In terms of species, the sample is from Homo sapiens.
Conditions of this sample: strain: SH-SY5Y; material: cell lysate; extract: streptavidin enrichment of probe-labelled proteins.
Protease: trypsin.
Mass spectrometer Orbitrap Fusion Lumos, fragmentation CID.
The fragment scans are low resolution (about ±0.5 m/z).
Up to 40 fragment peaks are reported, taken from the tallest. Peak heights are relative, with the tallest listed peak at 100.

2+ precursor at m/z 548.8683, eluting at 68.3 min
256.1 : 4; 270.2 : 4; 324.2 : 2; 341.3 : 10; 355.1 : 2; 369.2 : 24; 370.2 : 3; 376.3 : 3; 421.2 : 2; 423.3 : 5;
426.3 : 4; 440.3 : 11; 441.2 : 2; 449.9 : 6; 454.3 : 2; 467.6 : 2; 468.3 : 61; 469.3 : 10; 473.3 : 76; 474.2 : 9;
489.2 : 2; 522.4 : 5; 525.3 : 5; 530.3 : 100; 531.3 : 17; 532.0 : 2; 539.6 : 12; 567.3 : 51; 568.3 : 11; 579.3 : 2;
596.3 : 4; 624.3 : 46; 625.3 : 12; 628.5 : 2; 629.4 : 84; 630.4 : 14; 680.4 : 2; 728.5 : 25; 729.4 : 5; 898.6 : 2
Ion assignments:
530.3 → y(3)
629.4 → y(4)
473.3 → y(2)
468.3 → b(5)
567.3 → b(6)
624.3 → b(7)
728.5 → y(5)
369.2 → b(4)
531.3 → y(3) 13C
630.4 → y(4) 13C
625.3 → b(7) 13C
539.6 → precursor-18^2
568.3 → b(6) 13C
440.3 → a(5)
469.3 → b(5) 13C
341.3 → a(4)
474.2 → y(2) 13C
449.9 → y(7)^2
729.4 → y(5) 13C
596.3 → a(7)
256.1 → b(3)
376.3 → y(1)
370.2 → b(4) 13C
898.6 → y(7)
Candidates:
1) VVGLVVGPK[TMT6plex] | 99%
Modifications: a TMT 6/10/11-plex tag on K9 | Chemical formula: C49[13C]4H94N11[15N]O12 | Share of listed intensity explained: 93% | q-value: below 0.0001 | Order taken from the database: none